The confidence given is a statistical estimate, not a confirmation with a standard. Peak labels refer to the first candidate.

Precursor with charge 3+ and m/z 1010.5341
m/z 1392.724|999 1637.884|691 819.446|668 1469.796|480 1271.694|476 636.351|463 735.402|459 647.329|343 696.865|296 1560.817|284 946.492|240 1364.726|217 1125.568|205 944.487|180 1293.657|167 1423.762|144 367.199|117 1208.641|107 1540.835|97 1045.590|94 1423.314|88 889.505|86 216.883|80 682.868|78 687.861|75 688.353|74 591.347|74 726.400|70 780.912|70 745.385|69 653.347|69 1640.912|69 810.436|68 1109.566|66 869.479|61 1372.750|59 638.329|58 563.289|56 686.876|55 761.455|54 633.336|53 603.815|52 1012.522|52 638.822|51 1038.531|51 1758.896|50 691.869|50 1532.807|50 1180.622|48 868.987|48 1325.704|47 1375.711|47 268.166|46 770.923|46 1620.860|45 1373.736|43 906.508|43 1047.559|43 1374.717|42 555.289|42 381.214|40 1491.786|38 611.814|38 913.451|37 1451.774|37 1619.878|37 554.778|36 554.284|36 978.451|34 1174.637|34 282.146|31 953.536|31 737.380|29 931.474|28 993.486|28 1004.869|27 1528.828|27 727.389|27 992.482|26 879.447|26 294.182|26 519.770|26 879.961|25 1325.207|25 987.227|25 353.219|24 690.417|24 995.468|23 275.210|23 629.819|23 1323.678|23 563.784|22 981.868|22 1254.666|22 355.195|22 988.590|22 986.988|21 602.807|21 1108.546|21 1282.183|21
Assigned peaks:
275.210 → y2 +KK
591.347 → y5 +NTT
690.417 → y6 +V
761.455 → y7 +A
889.505 → y8 +Q
988.590 → y9 +V
1045.590 → y10 +G
1174.637 → y11 +E
1271.694 → y12 +P
636.351 → y12(2+)
1372.750 → y13 +T
686.876 → y13(2+)
1469.796 → y14 +P
735.402 → y14(2+)
1540.835 → y15 +A
770.923 → y15(2+)
1637.884 → y16 +P
819.446 → y16(2+)
868.987 → y17(2+) +V
1325.207 → y26(2+)
1374.717 → y27(2+) +V
282.146 → b3 +SPP
381.214 → b4 +V
1038.531 → b10
519.770 → b10(2+)
1125.568 → b11 +S
563.289 → b11(2+)
611.814 → b12(2+) +P
1293.657 → b13 +A
647.329 → b13(2+)
1392.724 → b14 +V
696.865 → b14(2+)
745.385 → b15(2+) +P
1560.817 → b16 +A
780.912 → b16(2+)
1758.896 → b18 +PT
879.961 → b18(2+)
1254.666 → y12-17
1451.774 → y14-18
726.400 → y14-18(2+)
1619.878 → y16-18
1620.860 → y16-17
810.436 → y16-18(2+)
1108.546 → b11-17
554.284 → b11-18(2+)
554.778 → b11-17(2+)
602.807 → b12-18(2+)
638.329 → b13-18(2+)
638.822 → b13-17(2+)
1375.711 → b14-17
687.861 → b14-18(2+)
688.353 → b14-17(2+)
1012.522 → b21-18(2+)
353.219 → a4
1364.726 → a14
1004.869 → p-17(3+)
268.166 → int PAV
294.182 → int PPV
355.195 → int SPAV
367.199 → int PAPT
1325.704 → y26(2+) M+1
Candidate: SPPVSVNRNSSPAVPAPTPEGVQAVNTTKK, probability 99%
Modifications: none | Theoretical neutral mass: 3028.5942 Da | Mass error: -4.5 ppm | Intensity explained: 79% | Bond coverage: 19 of 29 | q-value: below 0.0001 | Source protein: Treacle protein (Tcof1, O08784) | Residues: 843-872 | Taxon: Mus musculus | Order not fixed by the main ion series: S1-P3, S5-S10, N26-T28

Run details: The sample originates from Mus musculus. Experimental condition: strain: NRAS-mutated mouse melanoma cells; material: cultured melanoma cells; medium: HAM F-12 with 10% fetal bovine serum; extract: anti-ARAF immunoprecipitation, on-bead tryptic digest. Cleavage enzyme: trypsin. Spectra from Q Exactive HF-X, fragmentation method HCD.